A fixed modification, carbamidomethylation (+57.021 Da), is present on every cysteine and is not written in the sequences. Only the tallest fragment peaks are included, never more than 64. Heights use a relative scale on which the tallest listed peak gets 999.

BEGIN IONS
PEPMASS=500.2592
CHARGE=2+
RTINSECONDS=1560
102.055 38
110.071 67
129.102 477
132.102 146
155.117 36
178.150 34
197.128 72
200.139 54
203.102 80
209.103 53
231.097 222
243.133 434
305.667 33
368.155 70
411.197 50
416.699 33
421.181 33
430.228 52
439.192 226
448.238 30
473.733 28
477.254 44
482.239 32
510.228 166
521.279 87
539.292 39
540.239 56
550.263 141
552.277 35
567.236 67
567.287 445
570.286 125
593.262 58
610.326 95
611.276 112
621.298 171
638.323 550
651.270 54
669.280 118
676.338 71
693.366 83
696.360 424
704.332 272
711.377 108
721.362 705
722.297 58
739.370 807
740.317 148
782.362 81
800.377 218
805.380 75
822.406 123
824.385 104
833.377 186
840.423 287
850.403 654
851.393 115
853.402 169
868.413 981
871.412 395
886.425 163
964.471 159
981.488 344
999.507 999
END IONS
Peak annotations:
| m/z | ion |
|---|---|
| 132.102 | y_1 +L |
| 570.286 | y_5 |
| 800.377 | y_7 +TE |
| 871.412 | y_8 +A |
| 200.139 | b_2 +KA |
| 430.228 | b_4 +TE |
| 567.287 | b_5 +H |
| 638.323 | b_6 +A |
| 739.370 | b_7 +T |
| 868.413 | b_8 +E |
| 243.133 | y_2-H2O |
| 552.277 | y_5-H2O |
| 782.362 | y_7-H2O |
| 853.402 | y_8-H2O |
| 550.263 | b_5-NH3 |
| 621.298 | b_6-NH3 |
| 721.362 | b_7-H2O |
| 850.403 | b_8-H2O |
| 851.393 | b_8-NH3 |
| 539.292 | a_5 |
| 610.326 | a_6 |
| 711.377 | a_7 |
| 840.423 | a_8 |
| 999.507 | precursor |
| 203.102 | int(TE-CO) |
| 209.103 | int(HA) |
| 231.097 | int(TE) |
| 368.155 | int(TEH) |
| 439.192 | int(ATEH) |
| 102.055 | Imm-E |
| 110.071 | Imm-H |
Top hit: KATEHATEL (confident, 99%)
Modified residues: none; Elemental formula: C42H70N12O16; Theoretical neutral mass: 998.5033 Da; Precursor error: +0.6 ppm; Explained intensity: 69%; Cleavages seen: 7 of 8; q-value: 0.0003; From protein: Calcium homeostasis modulator protein 6 (CALHM6, Q5R3K3); Measured neutral mass: 998.504 Da

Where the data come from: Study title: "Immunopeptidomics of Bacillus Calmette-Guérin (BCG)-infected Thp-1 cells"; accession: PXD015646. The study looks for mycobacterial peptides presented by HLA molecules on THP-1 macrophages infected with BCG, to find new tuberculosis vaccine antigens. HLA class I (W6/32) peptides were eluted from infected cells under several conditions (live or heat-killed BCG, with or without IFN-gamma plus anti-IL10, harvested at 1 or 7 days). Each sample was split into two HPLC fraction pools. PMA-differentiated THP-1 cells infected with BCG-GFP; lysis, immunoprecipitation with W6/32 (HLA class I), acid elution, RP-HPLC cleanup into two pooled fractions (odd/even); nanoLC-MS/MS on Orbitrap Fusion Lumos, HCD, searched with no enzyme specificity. Experimental condition: organism: Homo sapiens infected with Mycobacterium bovis BCG; strain: THP-1; material: macrophage-like cells (PMA-differentiated); treatment: infection with BCG-GFP; extract: HLA class I-bound peptides (W6/32 immunoprecipitation); fraction: pooled odd HPLC fractions. These are peptides measured without any protease digest. Instrument = Orbitrap Fusion Lumos.